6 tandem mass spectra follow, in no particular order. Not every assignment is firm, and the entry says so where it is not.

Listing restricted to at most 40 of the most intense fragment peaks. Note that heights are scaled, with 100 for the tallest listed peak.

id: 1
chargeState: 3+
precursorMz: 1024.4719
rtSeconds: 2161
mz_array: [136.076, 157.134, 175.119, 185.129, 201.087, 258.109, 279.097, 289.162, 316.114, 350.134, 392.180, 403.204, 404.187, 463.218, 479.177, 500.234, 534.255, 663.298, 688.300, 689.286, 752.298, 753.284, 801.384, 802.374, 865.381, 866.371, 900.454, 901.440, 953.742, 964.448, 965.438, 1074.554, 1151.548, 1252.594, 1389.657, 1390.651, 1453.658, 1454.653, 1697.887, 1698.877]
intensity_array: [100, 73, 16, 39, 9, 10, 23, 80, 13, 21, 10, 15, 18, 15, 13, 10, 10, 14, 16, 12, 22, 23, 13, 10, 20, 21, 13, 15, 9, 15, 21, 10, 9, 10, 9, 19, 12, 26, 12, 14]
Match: TLYDAELSQMQSHISDTSVVLSM[Oxidation]DN[Deamidated]NR (0.85); or TLYDAELSQMQSHISDTSVVLSM[Oxidation]DNN[Deamidated]R (0.05)
Modified residues: oxidation on M23 and deamidation on N25
Mass error: +2.6 ppm
Order not fixed by the main ion series: T1-I14, S15-D16, S18-V19, S22-D24
Peaks accounted for (best match): 136.076 -> Imm-Y; 289.162 -> y2; 1454.653 -> y13; 753.284 -> y6; 350.134 -> int. YDA; 866.371 -> y7; 965.438 -> y8; 1390.651 -> y13-CH4SO; 404.187 -> y3; 175.119 -> y1; 463.218 -> int. LYDA; 901.440 -> y8-CH4SO; 316.114 -> int. DAE; 479.177 -> int. YDAE; 689.286 -> y6-CH4SO; 802.374 -> y7-CH4SO; 392.180 -> int. LYD; 1252.594 -> y11; 1151.548 -> y10

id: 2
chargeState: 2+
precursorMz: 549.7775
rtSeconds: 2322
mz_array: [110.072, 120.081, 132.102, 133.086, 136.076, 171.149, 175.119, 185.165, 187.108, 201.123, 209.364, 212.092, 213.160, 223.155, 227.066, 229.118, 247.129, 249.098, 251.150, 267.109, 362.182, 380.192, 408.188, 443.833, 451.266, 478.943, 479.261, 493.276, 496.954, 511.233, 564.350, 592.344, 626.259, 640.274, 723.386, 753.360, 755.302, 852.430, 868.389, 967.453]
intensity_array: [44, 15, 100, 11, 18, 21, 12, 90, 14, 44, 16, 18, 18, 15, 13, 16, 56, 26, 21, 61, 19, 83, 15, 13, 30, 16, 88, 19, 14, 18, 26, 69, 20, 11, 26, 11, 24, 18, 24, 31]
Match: VIEHIMEDL (0.99)
Modified residues: none
Mass error: -2.0 ppm
Specificity: one end was not made by the enzyme
Order not fixed by the main ion series: V1-I2, E3-H4
Peaks accounted for: 132.102 -> y1; 185.165 -> a2; 479.261 -> b4; 380.192 -> int. IEH; 592.344 -> b5; 267.109 -> int. EH; 247.129 -> y2; 110.072 -> Imm-H; 967.453 -> b8; 451.266 -> a4; 564.350 -> a5; 723.386 -> b6; 249.098 -> int. EH-H2O; 868.389 -> y7-H2O; 251.150 -> int. HI; 493.276 -> int. IEHI; 362.182 -> int. IEH-H2O; 511.233 -> int. EHIM; 852.430 -> b7; 213.160 -> b2; 229.118 -> y2-H2O; 223.155 -> int. HI-CO

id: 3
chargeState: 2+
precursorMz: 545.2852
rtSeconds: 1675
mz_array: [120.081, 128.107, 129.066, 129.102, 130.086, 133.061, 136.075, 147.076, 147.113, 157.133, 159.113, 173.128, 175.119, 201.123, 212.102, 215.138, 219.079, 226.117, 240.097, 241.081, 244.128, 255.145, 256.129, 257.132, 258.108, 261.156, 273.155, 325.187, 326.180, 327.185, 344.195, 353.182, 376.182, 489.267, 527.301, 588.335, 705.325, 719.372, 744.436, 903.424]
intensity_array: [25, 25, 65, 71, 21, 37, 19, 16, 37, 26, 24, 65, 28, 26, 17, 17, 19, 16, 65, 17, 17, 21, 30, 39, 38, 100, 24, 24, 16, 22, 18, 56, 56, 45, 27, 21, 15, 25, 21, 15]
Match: EQIMVLN[Deamidated]NK (0.95)
Modified residues: deamidation on N7
Mass error: +2.1 ppm
Order not fixed by the main ion series: E1-Q2
Peaks accounted for: 261.156 -> y2; 129.102 -> y1-H2O; 240.097 -> b2-H2O; 353.182 -> b3-H2O; 376.182 -> y3; 489.267 -> y4; 258.108 -> b2; 147.113 -> y1; 719.372 -> y6; 588.335 -> y5; 130.086 -> y1-NH3; 241.081 -> b2-NH3; 244.128 -> y2-NH3

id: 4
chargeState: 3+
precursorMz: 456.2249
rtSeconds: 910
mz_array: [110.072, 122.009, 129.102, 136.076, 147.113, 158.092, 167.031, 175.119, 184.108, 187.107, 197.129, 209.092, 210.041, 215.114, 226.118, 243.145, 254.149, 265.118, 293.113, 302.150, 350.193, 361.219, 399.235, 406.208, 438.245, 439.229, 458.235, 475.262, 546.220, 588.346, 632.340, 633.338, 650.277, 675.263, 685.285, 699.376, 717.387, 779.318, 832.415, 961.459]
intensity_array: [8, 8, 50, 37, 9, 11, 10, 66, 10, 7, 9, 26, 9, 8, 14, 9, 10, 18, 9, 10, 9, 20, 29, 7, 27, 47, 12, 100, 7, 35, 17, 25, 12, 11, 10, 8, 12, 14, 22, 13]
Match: NKYEDEINK[Carboxymethyl]R (0.75)
Peaks accounted for: 475.262 -> y3; 175.119 -> y1; 136.076 -> Imm-Y; 588.346 -> y4; 832.415 -> y6; 361.219 -> y2; 265.118 -> int. YE-CO; 226.118 -> b2-NH3; 779.318 -> b6; 961.459 -> y7; 650.277 -> b5; 717.387 -> y5; 458.235 -> y3-NH3; 158.092 -> y1-NH3; 243.145 -> b2; 350.193 -> y5-H2O++; 293.113 -> int. YE; 699.376 -> y5-H2O; 406.208 -> b3

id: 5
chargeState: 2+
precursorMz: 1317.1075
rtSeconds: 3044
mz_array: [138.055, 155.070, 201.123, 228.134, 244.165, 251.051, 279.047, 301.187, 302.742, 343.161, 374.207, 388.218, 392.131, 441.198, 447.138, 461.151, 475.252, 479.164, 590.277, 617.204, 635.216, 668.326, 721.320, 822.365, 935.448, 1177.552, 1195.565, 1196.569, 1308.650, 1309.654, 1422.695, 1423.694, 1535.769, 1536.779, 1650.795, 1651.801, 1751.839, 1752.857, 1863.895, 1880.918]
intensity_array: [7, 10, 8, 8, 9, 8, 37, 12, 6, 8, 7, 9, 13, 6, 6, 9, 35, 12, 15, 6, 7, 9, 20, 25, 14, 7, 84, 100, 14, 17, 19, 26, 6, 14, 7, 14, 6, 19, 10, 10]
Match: C[Methylthio]ELSSSVQTDINLPYLTMDSSGPK selected as M+2 (0.98)
Modified residues: methylthio (MMTS) blocking on C1
Order not fixed by the main ion series: C1-E2, S5-Q8, P14-Y15, P23-K24
Peaks accounted for: 1196.569 -> y11 M+1; 1195.565 -> y11; 279.047 -> b2; 475.252 -> y5; 1423.694 -> y13 M+1; 822.365 -> y8; 721.320 -> y7; 1422.695 -> y13; 1752.857 -> y16 M+1; 1309.654 -> y12 M+1; 590.277 -> y6; 1536.779 -> y14 M+1; 1308.650 -> y12; 1651.801 -> y15 M+1; 935.448 -> y9; 392.131 -> b3; 301.187 -> y3; 479.164 -> b4; 388.218 -> y4; 461.151 -> b4-H2O; 244.165 -> y2; 201.123 -> int. LS; 251.051 -> a2; 228.134 -> int. VQ; 343.161 -> int. DIN; 635.216 -> b6-H2O; 1650.795 -> y15; 374.207 -> int. LPY; 1177.552 -> y11-H2O; 1535.769 -> y14; 1751.839 -> y16

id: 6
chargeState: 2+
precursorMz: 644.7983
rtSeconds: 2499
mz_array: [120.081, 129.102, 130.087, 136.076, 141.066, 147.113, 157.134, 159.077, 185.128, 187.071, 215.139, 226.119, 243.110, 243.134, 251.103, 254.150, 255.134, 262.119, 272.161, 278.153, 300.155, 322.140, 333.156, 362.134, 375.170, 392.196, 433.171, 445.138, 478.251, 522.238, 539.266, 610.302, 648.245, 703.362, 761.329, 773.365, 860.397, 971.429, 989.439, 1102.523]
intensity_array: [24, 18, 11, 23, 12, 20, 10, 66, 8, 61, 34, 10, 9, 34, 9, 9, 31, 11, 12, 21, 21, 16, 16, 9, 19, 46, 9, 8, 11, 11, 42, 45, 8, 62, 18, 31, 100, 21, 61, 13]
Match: N[Deamidated]ALESYAFNMK (0.98)
Modified residues: deamidation on N1
Mass error: +1.2 ppm
Order not fixed by the main ion series: N1-A2
Peaks accounted for: 860.397 -> y7; 159.077 -> a2; 187.071 -> b2; 989.439 -> y8; 392.196 -> y3; 610.302 -> y5; 539.266 -> y4; 215.139 -> int. LE-CO; 243.134 -> int. LE; 773.365 -> y6; 120.081 -> Imm-F; 136.076 -> Imm-Y; 971.429 -> y8-H2O; 278.153 -> y2; 300.155 -> b3; 147.113 -> y1; 375.170 -> y3-NH3; 129.102 -> y1-H2O; 333.156 -> int. AFN; 322.140 -> int. SYA; 1102.523 -> y9; 272.161 -> a3; 262.119 -> int. FN; 130.087 -> y1-NH3; 522.238 -> y4-NH3; 157.134 -> int. AL-CO; 251.103 -> int. SY; 185.128 -> int. AL

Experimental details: The study's record names Caenorhabditis elegans and Homo sapiens. Proteolysis: trypsin. Ions fragmented via HCD.